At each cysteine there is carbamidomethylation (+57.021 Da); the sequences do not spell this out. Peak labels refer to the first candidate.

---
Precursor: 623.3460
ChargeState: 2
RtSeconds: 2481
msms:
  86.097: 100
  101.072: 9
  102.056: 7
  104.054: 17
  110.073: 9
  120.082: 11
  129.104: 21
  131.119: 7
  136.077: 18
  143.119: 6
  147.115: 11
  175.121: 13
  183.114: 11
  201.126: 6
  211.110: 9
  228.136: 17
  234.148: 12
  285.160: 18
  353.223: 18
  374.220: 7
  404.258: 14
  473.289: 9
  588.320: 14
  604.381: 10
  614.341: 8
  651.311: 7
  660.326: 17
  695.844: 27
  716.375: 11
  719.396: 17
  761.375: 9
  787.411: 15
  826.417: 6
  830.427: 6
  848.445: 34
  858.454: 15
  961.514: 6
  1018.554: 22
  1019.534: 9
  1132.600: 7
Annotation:
- 147.12: y1 +K
- 234.15: y2 +S
- 404.26: y4 +GL
- 604.38: y6 +SI
- 719.40: y7 +D
- 848.45: y8 +E
- 1018.55: y10 +GL
- 1132.60: y11 +N
- 228.14: b2 +LN
- 285.16: b3 +G
- 129.10: y1-H2O
- 830.43: y8-H2O
- 211.11: b2-NH3
- 614.34: precursor-H2O²⁺
- 183.11: internal SI-H2O
- 201.13: internal SI
- 86.10: immonium L/I
- 102.06: immonium E
Proposed sequence: LNGLEDSIGLSK [secure]
Monoisotopic mass: 1244.6612 Da
Precursor error: +13.0 ppm
Matched intensity: 56%
Cleavages seen: 9 of 11
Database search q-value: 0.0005
Protein: Leucine-rich PPR motif-containing protein, mitochondrial (LRPPRC, P42704)
Position in protein: 1165-1176
Organism: Homo sapiens
Peptide ends: one end was not made by the enzyme

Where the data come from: Taxon: Homo sapiens. The sample: strain: HK-2; material: cells. Enzyme: trypsin. The spectra come from Q Exactive, and fragmentation was by HCD.